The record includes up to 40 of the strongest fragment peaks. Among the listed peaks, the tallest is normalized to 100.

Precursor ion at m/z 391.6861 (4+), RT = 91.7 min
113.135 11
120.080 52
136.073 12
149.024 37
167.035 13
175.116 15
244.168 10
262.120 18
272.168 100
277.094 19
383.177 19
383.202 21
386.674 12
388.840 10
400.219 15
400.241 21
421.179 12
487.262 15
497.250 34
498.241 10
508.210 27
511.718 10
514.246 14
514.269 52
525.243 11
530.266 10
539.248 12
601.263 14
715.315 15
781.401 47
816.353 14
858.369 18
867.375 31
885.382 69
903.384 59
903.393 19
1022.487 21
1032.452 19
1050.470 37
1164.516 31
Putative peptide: [+57.0215]-YKHDGGTSFNQPR
Assignment confidence: about even, 60%
Competing matches: YKH[+57.0215]DGGTSFNQPR (less likely, 10%)
Neutral mass: 1562.715 Da
Assignments, assuming the first: y1+ (175.116); y2+ (272.168); y4+ (514.269); b4+ (601.263); b6+ (715.315); b7+ (816.353); b8+ (903.393); b9+ (1050.470); b10+ (1164.516); b10+++ (388.840); y3-NH3+ (383.202); y4-NH3+ (497.250); b8-H2O+ (885.382); b9-H2O+ (1032.452); imm F (120.080); imm Y (136.073)

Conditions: Sample details: organism: Helicobacter pylori. The peptides result from digestion with trypsin.